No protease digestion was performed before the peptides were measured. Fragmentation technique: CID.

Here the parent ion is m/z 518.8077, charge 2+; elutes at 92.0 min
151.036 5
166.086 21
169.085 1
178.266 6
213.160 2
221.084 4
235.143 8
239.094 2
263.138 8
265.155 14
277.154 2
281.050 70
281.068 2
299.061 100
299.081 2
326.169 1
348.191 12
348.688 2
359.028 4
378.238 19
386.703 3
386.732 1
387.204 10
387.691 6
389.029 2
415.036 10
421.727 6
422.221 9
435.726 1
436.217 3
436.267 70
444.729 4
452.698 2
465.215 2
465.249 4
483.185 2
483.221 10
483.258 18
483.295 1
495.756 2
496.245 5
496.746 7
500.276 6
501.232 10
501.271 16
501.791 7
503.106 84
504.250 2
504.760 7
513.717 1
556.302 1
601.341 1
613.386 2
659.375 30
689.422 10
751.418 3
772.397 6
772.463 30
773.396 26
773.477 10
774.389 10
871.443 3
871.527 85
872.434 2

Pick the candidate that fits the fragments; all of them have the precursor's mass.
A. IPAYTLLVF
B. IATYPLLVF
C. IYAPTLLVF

(C)

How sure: secure
What each peak is: [(166.086, "y1"), (265.155, "y2"), (277.154, "b2"), (348.191, "b3"), (378.238, "y3"), (659.375, "b6"), (689.422, "y6"), (772.463, "b7"), (871.527, "b8")]